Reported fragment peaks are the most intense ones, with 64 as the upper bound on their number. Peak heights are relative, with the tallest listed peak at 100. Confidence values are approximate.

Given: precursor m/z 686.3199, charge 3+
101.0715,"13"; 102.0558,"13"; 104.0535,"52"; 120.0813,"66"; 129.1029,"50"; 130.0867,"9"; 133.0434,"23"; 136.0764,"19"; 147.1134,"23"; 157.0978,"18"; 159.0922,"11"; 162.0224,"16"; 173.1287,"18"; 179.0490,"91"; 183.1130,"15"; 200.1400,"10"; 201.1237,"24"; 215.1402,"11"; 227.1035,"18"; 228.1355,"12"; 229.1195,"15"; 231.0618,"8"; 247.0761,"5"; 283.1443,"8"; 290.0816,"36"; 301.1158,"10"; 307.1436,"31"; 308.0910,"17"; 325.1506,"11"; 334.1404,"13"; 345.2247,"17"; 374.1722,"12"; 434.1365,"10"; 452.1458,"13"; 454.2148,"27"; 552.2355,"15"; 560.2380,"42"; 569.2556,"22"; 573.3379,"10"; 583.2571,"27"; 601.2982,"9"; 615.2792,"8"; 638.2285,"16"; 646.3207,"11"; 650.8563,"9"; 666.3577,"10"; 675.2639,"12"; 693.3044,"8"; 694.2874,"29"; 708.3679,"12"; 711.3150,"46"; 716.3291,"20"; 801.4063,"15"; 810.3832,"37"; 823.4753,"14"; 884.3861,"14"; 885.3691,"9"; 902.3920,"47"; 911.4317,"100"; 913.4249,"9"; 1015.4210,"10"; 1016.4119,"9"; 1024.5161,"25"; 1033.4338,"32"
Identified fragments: 147.1134: y1 +K, 307.1436: y2 +C[+57.0215], 454.2148: y3 +F, 583.2571: y4 +E, 711.3150: y5 +Q, 810.3832: y6 +V, 911.4317: y7 +T, 1024.5161: y8 +I, 228.1355: b2 +QV, 569.2556: b5 +DPE, 716.3291: b6 +F, 902.3920: b8 +AD, 1033.4338: b9 +M, 129.1029: y1-H2O, 130.0867: y1-NH3, 693.3044: y5-H2O, 694.2874: y5-NH3, 325.1506: b3-H2O, 552.2355: b5-NH3, 884.3861: b8-H2O, 885.3691: b8-NH3, 1015.4210: b9-H2O, 1016.4119: b9-NH3, 101.0715: a1, 200.1400: a2, 173.1287: int TV-CO, 183.1130: int TV-H2O, 201.1237: int TV, 215.1402: int IT, 227.1035: int PE, 247.0761: int DM, 334.1404: int FAD, 374.1722: int PEF, 560.2380: int PEFAD, 102.0558: imm E, 104.0535: imm M, 120.0813: imm F, 133.0434: imm C(cam)
Candidate: QVDPEFADMITVQEFC[+57.0215]K (confidence 99%)
Calculated monoisotopic mass: 2055.9282 Da
Intensity explained: 69%

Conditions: Sample: Homo sapiens. The sample: material: cell line. The protein sample was treated with trypsin for digestion. Acquired with HCD fragmentation.